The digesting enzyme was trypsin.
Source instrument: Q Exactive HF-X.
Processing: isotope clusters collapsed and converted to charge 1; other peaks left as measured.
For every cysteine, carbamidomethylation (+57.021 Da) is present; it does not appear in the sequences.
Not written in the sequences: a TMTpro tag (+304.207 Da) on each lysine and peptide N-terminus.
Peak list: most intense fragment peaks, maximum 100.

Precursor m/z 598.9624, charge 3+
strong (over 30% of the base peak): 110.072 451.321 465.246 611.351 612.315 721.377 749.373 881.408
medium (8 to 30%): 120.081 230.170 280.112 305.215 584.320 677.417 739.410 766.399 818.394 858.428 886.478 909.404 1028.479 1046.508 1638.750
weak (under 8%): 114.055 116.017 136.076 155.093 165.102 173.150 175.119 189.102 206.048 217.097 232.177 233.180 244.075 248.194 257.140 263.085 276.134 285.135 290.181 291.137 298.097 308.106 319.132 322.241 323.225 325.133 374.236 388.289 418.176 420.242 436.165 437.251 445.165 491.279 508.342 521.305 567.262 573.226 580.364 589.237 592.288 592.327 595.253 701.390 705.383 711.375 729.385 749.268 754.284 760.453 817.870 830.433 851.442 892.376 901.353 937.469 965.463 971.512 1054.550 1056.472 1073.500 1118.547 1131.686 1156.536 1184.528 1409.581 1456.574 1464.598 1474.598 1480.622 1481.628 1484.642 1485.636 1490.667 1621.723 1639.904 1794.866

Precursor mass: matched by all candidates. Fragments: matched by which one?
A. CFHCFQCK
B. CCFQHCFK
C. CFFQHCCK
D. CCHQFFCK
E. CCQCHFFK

Choice A, CFHCFQCK.

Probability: 99%
Peaks accounted for: 110.072 H immonium; 120.081 F immonium; 257.140 int. FH-CO; 276.134 int. FQ; 280.112 int. CF-CO; 285.135 int. FH; 298.097 int. HC; 305.215 whole tag; 308.106 int. CF; 436.165 int. CFQ; 437.251 a1; 445.165 int. FHC; 451.321 y1; 465.246 b1; 573.226 int. HCFQ; 584.320 a2; 592.288 y6 2+; 611.351 y2; 612.315 b2; 721.377 a3; 739.410 y3; 749.373 b3; 881.408 a4; 886.478 y4; 909.404 b4; 1028.479 a5; 1046.508 y5; 1056.472 b5; 1156.536 a6; 1184.528 b6; 1794.866 p